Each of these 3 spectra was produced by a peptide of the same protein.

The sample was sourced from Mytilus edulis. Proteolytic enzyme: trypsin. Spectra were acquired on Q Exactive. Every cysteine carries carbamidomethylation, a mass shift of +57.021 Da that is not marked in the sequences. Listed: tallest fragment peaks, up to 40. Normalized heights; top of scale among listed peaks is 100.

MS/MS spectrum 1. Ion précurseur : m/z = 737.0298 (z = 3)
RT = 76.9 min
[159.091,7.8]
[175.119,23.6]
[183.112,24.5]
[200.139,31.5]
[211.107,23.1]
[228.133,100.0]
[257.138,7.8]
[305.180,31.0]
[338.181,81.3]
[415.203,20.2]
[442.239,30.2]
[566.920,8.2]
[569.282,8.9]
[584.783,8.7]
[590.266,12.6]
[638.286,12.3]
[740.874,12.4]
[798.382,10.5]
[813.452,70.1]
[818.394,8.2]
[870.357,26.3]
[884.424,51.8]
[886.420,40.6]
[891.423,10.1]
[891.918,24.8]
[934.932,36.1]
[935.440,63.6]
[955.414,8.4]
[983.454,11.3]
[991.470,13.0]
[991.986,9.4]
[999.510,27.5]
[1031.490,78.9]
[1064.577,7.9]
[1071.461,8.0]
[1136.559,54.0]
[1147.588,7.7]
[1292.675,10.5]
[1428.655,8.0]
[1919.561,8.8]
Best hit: INISGEDTSGVHISDLEHASK (almost certain)
Marked peaks:
200.139 a2+
211.107 b2-NH3+
228.133 b2+
305.180 y3+
338.181 internal HIS
442.239 y4+
740.874 y14++
798.382 y15++
884.424 b17++
886.420 y8+
891.423 y17++
934.932 y18++
935.440 y18++ isotope
991.470 y19++
999.510 y9+
1136.559 y10+
1292.675 y12+

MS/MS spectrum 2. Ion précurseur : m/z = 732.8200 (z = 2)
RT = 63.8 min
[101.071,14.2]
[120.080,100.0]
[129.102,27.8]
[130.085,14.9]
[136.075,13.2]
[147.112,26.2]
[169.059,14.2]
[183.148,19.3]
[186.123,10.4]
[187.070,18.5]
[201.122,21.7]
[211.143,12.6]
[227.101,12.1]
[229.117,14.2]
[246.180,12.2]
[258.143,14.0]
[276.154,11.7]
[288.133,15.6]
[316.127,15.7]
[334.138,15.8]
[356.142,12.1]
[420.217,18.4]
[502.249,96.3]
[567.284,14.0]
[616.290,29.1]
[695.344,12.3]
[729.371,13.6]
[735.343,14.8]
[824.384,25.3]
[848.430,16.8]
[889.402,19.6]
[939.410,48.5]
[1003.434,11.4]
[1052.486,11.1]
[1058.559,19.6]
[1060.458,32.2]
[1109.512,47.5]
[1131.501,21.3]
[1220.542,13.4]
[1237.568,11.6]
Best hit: EGFAGNCLNPEEK (highly likely)
Marked peaks:
120.080 F immonium
129.102 y1-H2O+
130.085 y1-NH3+
147.112 y1+
169.059 b2-H2O+
187.070 b2+
227.101 internal PE
258.143 y2-H2O+
276.154 y2+
316.127 b3-H2O+
334.138 b3+
356.142 internal PEE
502.249 y4+
616.290 y5+
729.371 y6+
889.402 y7+
1003.434 y8+
1060.458 b10+
1131.501 y10+

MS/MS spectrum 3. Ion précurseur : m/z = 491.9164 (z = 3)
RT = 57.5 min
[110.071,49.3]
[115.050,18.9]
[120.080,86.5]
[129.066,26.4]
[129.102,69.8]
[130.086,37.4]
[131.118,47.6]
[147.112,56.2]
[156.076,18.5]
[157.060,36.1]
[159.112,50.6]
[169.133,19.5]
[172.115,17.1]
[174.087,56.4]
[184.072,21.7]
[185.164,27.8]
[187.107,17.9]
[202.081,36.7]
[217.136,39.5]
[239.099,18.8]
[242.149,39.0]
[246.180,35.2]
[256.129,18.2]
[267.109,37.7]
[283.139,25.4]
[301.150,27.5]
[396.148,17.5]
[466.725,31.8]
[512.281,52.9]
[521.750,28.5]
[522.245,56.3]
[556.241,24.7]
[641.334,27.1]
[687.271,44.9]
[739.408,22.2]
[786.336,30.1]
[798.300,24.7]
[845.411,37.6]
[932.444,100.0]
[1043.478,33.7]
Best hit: NSVLQSGFEHEVK (almost certain)
Marked peaks:
110.071 H immonium
120.080 F immonium
129.102 y1-H2O+
130.086 y1-NH3+
147.112 y1+
159.112 internal SV-CO
174.087 a2+
184.072 b2-H2O+
187.107 internal SV
202.081 b2+
242.149 internal LQ
246.180 y2+
267.109 internal EH
283.139 b3-H2O+
301.150 b3+
396.148 internal EHE
466.725 y8++
512.281 y4+
521.750 y9-H2O++
522.245 y9-NH3++
845.411 y7+
932.444 y8+
1043.478 y9-NH3+

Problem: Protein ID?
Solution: AMP deaminase 2 (MEDL_34808, A0A8S3SWV5).

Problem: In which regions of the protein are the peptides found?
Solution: INISGEDTSGVHISDLEHASK (193-213), EGFAGNCLNPEEK (255-267), NSVLQSGFEHEVK (772-784).

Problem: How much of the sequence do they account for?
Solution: 6% of the sequence (47 out of 846 residues).